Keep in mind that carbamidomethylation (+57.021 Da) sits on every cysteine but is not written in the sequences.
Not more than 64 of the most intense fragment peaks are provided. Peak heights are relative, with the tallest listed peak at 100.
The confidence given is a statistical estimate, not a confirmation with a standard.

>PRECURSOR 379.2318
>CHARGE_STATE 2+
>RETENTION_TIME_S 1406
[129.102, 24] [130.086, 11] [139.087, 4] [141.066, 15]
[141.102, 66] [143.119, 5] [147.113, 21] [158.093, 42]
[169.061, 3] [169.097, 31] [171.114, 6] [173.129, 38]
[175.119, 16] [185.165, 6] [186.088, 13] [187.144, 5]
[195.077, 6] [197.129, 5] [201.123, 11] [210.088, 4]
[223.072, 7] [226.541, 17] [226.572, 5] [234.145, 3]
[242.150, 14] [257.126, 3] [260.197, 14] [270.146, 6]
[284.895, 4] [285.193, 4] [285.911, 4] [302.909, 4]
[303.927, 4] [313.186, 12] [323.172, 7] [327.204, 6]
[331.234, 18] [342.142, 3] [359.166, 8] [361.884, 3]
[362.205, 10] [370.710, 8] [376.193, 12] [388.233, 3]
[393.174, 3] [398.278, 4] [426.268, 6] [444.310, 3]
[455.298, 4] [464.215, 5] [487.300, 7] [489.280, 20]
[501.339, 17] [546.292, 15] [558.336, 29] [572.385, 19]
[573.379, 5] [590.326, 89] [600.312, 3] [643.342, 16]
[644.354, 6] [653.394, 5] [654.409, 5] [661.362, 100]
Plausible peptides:
1) NAAGLALK (confident)
Modifications: none | Elemental formula: C33H60N10O10 | Calculated mass: 756.4494 Da | Mass error: -0.4 ppm | Explained intensity: 19% | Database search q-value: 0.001 | Measured neutral mass: 756.449 Da
Peaks accounted for: 129.102 (y1-H2O) | 130.086 (y1-NH3) | 147.113 (y1) | 158.093 (a2) | 169.061 (b2-NH3) | 186.088 (b2) | 257.126 (b3) | 260.197 (y2) | 331.234 (y3) | 501.339 (y5)

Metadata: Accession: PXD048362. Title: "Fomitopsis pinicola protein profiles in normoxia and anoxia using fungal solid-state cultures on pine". Source organism: Fomitopsis pinicola. The protein sample was treated with trypsin for digestion. Mass spectrometer used: Orbitrap Exploris 480.